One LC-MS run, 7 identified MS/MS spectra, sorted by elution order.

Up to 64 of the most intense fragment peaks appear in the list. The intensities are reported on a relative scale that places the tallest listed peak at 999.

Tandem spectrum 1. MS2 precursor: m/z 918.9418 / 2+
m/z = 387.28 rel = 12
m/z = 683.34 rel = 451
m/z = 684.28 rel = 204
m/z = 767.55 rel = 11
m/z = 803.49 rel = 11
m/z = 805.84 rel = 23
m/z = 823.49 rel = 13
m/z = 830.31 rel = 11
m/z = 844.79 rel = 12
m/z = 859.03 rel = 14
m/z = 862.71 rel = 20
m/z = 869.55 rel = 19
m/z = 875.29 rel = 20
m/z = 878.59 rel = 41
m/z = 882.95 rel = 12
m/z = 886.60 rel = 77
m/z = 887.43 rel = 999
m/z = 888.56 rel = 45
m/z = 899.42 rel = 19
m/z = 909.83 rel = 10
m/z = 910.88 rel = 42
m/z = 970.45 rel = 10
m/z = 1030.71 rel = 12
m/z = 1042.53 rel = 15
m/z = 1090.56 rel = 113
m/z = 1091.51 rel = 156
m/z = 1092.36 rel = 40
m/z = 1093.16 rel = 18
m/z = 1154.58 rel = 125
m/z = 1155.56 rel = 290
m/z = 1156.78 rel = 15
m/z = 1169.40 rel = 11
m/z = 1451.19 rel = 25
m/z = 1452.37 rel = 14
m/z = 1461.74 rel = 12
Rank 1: [TMT6plex]-M[Oxidation]QYQAATDPAQPDR, fairly high
PTMs: a TMT 6/10/11-plex tag on the N-terminus and oxidation on M1 | Explained intensity: 27% | From protein: phenylalanine--tRNA ligase (PAPYR_881, A0ABQ8UT16) | Protein positions: 335-348 | Stretches of unproven order: M1-D8, P9-R14
Peak annotations:
683.34 → y_6
1154.58 → b_8
684.28 → y_6 iso1

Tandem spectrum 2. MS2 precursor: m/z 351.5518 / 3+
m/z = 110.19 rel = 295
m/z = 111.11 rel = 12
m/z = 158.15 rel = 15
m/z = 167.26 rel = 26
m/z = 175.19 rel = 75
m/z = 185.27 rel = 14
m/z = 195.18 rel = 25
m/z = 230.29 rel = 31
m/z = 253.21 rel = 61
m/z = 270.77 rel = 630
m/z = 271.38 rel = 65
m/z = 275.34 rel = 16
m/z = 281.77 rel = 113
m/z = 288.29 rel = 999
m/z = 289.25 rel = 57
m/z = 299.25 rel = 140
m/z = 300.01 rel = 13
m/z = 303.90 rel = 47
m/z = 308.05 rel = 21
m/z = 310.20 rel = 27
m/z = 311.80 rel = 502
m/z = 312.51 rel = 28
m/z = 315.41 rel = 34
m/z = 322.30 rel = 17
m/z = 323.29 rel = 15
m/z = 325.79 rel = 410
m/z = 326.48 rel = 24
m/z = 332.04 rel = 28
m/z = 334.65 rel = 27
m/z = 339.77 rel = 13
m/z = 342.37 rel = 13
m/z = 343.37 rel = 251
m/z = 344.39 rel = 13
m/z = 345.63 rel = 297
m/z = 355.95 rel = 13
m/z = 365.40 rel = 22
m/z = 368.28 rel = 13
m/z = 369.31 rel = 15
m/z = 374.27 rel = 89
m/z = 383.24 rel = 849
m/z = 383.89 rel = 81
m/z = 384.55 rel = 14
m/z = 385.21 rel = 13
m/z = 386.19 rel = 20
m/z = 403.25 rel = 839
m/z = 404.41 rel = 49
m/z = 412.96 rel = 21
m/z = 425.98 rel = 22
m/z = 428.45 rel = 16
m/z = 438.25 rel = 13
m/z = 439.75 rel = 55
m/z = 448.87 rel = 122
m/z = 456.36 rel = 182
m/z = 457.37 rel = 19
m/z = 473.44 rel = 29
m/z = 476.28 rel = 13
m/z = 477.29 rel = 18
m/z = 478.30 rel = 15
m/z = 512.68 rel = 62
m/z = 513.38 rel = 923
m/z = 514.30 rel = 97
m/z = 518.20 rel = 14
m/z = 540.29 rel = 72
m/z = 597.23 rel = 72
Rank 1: [TMT6plex]-LLGHDLR, high
PTMs: a TMT 6/10/11-plex tag on the N-terminus | Explained intensity: 78% | From protein: Auxin transport protein BIG (PAPYR_8636, A0ABQ8UE97) | Protein positions: 547-553 | Stretches of unproven order: none
Peak annotations:
175.19 → y_1
288.29 → y_2
403.25 → y_3
540.29 → y_4
270.77 → y_4(2+)
597.23 → y_5
299.25 → y_5(2+)
343.37 → b_1
456.36 → b_2
513.38 → b_3
325.79 → b_4(2+)
383.24 → b_5(2+)
439.75 → b_6(2+)
374.27 → b_5-H2O(2+)
345.63 → parent-H2O(3+)
110.19 → H immonium
404.41 → y_3 iso1
457.37 → b_2 iso1
514.30 → b_3 iso1

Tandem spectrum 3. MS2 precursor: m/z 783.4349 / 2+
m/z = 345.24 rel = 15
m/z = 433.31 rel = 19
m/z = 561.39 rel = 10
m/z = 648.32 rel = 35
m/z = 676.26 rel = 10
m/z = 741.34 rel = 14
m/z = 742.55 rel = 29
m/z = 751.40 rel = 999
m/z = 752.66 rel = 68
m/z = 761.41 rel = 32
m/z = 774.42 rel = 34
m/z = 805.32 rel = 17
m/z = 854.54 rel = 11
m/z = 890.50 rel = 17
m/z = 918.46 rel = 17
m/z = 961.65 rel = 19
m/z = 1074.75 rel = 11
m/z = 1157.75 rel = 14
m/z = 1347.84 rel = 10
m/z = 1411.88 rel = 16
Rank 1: [TMT6plex]-DM[Oxidation]LAEISQGK[TMT6plex], fairly high
PTMs: a TMT 6/10/11-plex tag on the N-terminus, oxidation on M2 and a TMT 6/10/11-plex tag on K10 | Explained intensity: 9% | From protein: 60S ribosomal protein L12-A (PAPYR_9600, A0ABQ8UAS1) | Protein positions: 150-159 | Stretches of unproven order: D1-E5, G9-K10
Peak annotations:
433.31 → y_2
561.39 → y_3
761.41 → y_5
805.32 → b_5
918.46 → b_6
774.42 → parent-H2O(2+)

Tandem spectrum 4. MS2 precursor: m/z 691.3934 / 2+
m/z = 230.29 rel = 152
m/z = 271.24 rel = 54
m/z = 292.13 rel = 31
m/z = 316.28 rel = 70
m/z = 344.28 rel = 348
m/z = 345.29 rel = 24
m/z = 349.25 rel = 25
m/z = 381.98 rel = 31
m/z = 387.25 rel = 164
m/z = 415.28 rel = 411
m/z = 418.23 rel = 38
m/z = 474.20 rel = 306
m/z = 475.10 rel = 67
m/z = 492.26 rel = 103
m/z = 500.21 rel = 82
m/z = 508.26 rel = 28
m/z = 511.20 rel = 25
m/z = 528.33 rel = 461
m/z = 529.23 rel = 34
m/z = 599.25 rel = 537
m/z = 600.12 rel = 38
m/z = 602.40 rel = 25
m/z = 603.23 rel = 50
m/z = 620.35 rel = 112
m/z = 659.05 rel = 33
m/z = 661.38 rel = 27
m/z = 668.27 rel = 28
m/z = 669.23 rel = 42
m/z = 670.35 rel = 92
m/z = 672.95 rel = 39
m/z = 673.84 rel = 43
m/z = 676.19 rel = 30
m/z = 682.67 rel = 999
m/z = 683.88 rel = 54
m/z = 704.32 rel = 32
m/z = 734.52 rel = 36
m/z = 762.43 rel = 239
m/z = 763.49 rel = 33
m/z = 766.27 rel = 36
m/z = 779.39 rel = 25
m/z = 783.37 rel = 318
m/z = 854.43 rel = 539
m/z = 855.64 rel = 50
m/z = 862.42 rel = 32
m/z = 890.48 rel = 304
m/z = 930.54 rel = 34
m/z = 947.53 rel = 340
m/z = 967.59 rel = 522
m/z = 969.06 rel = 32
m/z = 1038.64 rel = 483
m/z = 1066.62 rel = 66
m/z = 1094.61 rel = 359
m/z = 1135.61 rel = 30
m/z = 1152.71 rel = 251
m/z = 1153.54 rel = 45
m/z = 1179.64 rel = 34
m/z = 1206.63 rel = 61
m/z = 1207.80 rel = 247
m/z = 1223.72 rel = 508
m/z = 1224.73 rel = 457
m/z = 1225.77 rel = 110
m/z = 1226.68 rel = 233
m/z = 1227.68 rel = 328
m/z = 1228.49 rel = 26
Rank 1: [TMT6plex]-NALAYQGFLR, high
PTMs: a TMT 6/10/11-plex tag on the N-terminus | Explained intensity: 72% | From protein: Etoposide-induced protein 2.4-domain-containing protein (PAPYR_3829, A0ABQ8UPA2) | Protein positions: 17-26 | Stretches of unproven order: none
Peak annotations:
492.26 → y_4
620.35 → y_5
783.37 → y_6
854.43 → y_7
967.59 → y_8
1038.64 → y_9
344.28 → b_1
415.28 → b_2
528.33 → b_3
599.25 → b_4
762.43 → b_5
890.48 → b_6
947.53 → b_7
1094.61 → b_8
1207.80 → b_9
271.24 → y_2-NH3
418.23 → y_3-NH3
474.20 → y_4-H2O
602.40 → y_5-H2O
603.23 → y_5-NH3
930.54 → b_7-NH3
316.28 → a_1
387.25 → a_2
500.21 → a_3
734.52 → a_5
1066.62 → a_8
1179.64 → a_9
682.67 → parent-H2O(2+)
475.10 → y_4-H2O iso1
529.23 → b_3 iso1
600.12 → b_4 iso1
763.49 → b_5 iso1

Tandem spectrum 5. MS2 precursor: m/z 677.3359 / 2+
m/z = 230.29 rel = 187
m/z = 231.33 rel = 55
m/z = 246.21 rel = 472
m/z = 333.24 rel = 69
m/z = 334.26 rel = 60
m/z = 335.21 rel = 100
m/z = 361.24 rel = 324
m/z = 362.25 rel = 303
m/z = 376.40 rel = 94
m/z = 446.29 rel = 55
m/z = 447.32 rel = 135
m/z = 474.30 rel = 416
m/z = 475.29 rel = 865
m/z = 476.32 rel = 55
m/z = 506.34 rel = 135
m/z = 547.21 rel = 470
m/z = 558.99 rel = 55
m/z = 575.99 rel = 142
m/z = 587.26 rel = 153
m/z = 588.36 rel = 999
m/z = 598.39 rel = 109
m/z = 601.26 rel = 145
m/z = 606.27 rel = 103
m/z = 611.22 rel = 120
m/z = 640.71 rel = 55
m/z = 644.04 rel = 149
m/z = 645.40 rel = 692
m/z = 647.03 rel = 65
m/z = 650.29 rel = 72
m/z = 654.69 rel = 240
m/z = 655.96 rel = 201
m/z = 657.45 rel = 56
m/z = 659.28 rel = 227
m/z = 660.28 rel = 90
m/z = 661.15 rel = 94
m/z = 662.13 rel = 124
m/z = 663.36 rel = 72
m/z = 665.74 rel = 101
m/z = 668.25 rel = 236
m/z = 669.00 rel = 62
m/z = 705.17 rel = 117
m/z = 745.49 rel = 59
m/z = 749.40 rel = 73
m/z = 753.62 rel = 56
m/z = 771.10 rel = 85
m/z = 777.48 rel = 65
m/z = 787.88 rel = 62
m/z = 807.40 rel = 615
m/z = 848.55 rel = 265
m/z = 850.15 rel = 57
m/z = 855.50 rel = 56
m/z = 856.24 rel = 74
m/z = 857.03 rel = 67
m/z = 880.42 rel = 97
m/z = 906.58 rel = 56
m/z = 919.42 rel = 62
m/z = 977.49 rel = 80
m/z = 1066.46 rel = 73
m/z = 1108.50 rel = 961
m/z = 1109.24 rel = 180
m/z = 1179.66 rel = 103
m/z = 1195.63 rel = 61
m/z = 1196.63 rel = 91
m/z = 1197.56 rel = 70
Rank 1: [TMT6plex]-FEWDVSDAR, high
PTMs: a TMT 6/10/11-plex tag on the N-terminus | Explained intensity: 32% | Stretches of unproven order: W3-D4
Peak annotations:
246.21 → y_2
361.24 → y_3
547.21 → y_5
848.55 → y_7
977.49 → y_8
506.34 → b_2
807.40 → b_4
906.58 → b_5
1108.50 → b_7
1179.66 → b_8
668.25 → parent-H2O(2+)

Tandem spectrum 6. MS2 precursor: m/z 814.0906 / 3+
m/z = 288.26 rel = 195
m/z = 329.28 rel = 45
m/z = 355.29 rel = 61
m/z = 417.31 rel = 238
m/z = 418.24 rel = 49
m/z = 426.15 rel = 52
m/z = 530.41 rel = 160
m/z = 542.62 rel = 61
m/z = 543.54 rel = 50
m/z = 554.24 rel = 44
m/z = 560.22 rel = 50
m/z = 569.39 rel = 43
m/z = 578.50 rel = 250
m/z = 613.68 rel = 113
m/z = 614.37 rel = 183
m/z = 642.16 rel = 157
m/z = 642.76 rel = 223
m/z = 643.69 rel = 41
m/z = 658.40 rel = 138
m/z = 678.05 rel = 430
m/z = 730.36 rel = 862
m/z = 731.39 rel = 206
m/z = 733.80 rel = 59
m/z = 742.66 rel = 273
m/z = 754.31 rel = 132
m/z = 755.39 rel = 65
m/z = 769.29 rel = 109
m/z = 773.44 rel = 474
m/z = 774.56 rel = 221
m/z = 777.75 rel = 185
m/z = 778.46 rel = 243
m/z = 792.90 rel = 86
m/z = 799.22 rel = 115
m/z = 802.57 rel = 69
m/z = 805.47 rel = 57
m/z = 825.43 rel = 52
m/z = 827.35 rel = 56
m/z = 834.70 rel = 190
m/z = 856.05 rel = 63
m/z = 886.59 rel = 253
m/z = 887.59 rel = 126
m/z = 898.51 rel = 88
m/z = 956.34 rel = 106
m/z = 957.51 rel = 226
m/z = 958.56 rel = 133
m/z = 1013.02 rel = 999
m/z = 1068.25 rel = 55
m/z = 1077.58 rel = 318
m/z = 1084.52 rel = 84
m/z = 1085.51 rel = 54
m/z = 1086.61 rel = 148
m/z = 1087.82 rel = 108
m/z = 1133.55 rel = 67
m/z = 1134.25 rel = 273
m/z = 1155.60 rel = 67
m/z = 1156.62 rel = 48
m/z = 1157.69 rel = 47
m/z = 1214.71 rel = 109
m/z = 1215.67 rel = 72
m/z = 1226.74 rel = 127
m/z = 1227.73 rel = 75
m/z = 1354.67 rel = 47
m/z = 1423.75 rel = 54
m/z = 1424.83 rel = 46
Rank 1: [TMT6plex]-DSQGLPAGEAAGAEAIDQLELR, high
PTMs: a TMT 6/10/11-plex tag on the N-terminus | Explained intensity: 64% | From protein: Signal recognition particle subunit SRP72 (PAPYR_2409, A0ABQ8UQB0) | Protein positions: 505-526 | Stretches of unproven order: D1-Q3, G4-L5, G8-E9
Peak annotations:
288.26 → y_2
417.31 → y_3
530.41 → y_4
658.40 → y_5
773.44 → y_6
886.59 → y_7
957.51 → y_8
1086.61 → y_9
1214.71 → y_11
856.05 → y_17(2+)
560.22 → b_3
730.36 → b_5
827.35 → b_6
898.51 → b_7
1084.52 → b_9
1155.60 → b_10
578.50 → b_10(2+)
1226.74 → b_11
613.68 → b_11(2+)
642.16 → b_12(2+)
1354.67 → b_13
678.05 → b_13(2+)
742.66 → b_14(2+)
777.75 → b_15(2+)
834.70 → b_16(2+)
956.34 → b_18(2+)
1133.55 → b_21(2+)
825.43 → b_16-H2O(2+)
1068.25 → b_20-H2O(2+)
418.24 → y_3 iso1
731.39 → b_5 iso1
774.56 → y_6 iso1
887.59 → y_7 iso1
958.56 → y_8 iso1
1085.51 → b_9 iso1
1156.62 → b_10 iso1
1215.67 → y_11 iso1
1227.73 → b_11 iso1

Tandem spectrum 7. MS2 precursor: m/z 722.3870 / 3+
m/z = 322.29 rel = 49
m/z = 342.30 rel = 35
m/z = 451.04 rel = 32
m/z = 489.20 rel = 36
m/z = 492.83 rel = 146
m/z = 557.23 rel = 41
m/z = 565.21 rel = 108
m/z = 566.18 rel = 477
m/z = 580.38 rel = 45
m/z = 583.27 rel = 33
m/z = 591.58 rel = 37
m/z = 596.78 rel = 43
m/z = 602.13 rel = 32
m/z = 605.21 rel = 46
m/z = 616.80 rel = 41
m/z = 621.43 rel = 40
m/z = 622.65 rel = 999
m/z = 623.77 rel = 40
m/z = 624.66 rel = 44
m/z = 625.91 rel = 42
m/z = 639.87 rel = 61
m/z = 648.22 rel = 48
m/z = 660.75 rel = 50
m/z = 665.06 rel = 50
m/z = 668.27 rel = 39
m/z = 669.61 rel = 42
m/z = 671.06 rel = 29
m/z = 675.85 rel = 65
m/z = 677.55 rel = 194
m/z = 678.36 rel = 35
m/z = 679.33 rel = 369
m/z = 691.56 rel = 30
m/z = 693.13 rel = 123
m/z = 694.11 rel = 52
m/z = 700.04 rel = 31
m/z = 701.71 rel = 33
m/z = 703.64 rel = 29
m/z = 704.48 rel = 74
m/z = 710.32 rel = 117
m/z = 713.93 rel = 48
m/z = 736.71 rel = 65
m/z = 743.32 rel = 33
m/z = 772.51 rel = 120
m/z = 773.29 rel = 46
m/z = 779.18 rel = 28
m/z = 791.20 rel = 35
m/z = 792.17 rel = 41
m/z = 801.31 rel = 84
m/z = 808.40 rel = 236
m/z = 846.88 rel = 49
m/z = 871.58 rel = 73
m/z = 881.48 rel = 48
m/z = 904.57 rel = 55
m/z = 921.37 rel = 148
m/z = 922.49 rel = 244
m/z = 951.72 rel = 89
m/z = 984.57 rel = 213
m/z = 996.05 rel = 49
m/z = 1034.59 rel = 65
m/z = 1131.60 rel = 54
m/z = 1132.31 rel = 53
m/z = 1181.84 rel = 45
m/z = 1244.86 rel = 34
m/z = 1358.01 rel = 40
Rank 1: [TMT6plex]-VLNEGELFLLDAGNEFR, high
PTMs: a TMT 6/10/11-plex tag on the N-terminus | Explained intensity: 63% | From protein: Xaa-Pro dipeptidase (PAPYR_15, A0ABQ8V168) | Protein positions: 269-285 | Stretches of unproven order: V1-E6, N14-E15
Peak annotations:
322.29 → y_2
565.21 → y_4
693.13 → y_6
808.40 → y_7
921.37 → y_8
1034.59 → y_9
591.58 → y_10(2+)
871.58 → b_6
984.57 → b_7
492.83 → b_7(2+)
1131.60 → b_8
566.18 → b_8(2+)
1244.86 → b_9
679.33 → b_10(2+)
772.51 → b_12(2+)
801.31 → b_13(2+)
922.49 → b_15(2+)
996.05 → b_16(2+)
622.65 → b_9(2+) or y_5
694.11 → y_6 iso1

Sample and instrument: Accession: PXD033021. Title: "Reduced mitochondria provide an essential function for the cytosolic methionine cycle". The sample originates from Paratrimastix pyriformis. Experimental condition: material: cells; tmt channels: differential centrifugation subcellular fractions (LOPIT). Digestion enzyme: trypsin. Instrument used: Orbitrap Fusion. Fragmentation used: CID. Low-resolution MS/MS; allow 0.5 m/z on fragment masses.